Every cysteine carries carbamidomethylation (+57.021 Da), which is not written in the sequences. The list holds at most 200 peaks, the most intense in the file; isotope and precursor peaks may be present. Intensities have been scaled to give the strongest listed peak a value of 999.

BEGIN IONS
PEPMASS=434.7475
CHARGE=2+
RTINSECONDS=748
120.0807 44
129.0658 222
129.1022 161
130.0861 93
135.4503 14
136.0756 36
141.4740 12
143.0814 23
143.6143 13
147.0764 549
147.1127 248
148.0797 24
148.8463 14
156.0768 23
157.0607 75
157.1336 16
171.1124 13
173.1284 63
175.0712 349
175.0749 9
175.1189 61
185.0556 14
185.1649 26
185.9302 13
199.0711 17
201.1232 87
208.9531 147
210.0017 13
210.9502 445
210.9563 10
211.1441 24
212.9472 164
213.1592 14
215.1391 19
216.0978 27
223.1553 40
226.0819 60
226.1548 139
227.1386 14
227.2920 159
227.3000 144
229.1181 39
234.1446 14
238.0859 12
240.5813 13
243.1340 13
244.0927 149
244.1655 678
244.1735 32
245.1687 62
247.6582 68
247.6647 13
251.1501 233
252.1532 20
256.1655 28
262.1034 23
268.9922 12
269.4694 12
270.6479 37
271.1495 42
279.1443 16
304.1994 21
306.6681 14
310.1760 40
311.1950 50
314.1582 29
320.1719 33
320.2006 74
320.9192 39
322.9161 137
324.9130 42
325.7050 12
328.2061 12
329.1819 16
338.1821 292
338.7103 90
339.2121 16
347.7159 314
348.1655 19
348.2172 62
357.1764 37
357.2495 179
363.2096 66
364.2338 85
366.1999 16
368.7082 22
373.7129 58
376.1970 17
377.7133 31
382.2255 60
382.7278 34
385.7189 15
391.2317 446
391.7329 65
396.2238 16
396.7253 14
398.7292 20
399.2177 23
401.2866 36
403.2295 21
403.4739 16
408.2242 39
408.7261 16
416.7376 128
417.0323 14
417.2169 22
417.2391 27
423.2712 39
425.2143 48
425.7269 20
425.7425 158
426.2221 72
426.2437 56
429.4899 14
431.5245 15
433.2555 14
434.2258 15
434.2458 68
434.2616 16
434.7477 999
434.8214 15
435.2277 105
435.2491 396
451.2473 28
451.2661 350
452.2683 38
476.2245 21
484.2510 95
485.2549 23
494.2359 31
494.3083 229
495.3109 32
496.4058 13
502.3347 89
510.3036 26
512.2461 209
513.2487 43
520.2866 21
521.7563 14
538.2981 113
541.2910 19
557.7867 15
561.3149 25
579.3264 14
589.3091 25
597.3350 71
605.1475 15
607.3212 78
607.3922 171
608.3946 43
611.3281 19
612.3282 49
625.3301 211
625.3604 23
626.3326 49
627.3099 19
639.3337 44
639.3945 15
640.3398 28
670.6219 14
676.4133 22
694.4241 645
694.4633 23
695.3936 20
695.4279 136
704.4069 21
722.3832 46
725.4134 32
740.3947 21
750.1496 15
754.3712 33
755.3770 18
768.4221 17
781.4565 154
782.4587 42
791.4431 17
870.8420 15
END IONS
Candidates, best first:
1. SSHLSLPK: secure
Formula: C38H65N11O12; Monoisotopic mass: 867.4814 Da; Precursor mass error: -1.1 ppm; Share of listed intensity explained: 61%; Backbone bonds with an ion: 6 of 7; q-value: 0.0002; Organism: Homo sapiens
Peak assignments: 434.7477 p²⁺, 244.1655 y2, 694.4241 y6, 147.0764 a2, 391.2317 y7²⁺, 435.2491 p²⁺ isotope, 451.2661 int(HLSL), 175.0712 b2, 347.7159 y6²⁺, 338.1821 int(SHL), 147.1127 y1, 251.1501 int(HL), 625.3301 b6, 512.2461 b5, 357.2495 y3, 129.1022 y1-H2O, 425.7425 p-H2O²⁺, 781.4565 y7, 226.1548 y2-H2O, 695.4279 y6 isotope, 484.2510 a5, 130.0861 y1-NH3, 338.7103 y6-H2O²⁺, 201.1232 int(LS), 607.3212 b6-H2O, 157.0607 b2-H2O, 597.3350 a6, 391.7329 y7²⁺ isotope, 173.1284 int(LS-CO), 245.1687 y2 isotope, 348.2172 y6²⁺ isotope, 382.2255 y7-H2O²⁺, 426.2437 p-H2O²⁺ isotope, 626.3326 b6 isotope, 425.2143 b4, 722.3832 b7, 513.2487 b5 isotope, 782.4587 y7 isotope, 223.1553 int(HL-CO), 452.2683 int(HLSL) isotope, 382.7278 y7-H2O²⁺ isotope, 320.1719 int(SHL-H2O), 494.2359 b5-H2O, 211.1441 int(LP), 148.0797 a2 isotope, 485.2549 a5 isotope, 676.4133 y6-H2O, 252.1532 int(HL) isotope, 339.2121 y6-H2O²⁺ isotope, 227.1386 y2-NH3

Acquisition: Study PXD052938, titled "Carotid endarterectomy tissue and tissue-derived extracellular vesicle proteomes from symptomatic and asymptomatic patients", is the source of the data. This sample is of Homo sapiens origin. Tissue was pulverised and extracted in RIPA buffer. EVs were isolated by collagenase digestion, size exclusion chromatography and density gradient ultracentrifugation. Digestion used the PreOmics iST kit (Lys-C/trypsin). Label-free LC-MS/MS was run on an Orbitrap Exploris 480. Enzymatic digestion was performed using trypsin. Fragment spectra were generated by HCD and measured on Orbitrap Exploris 480.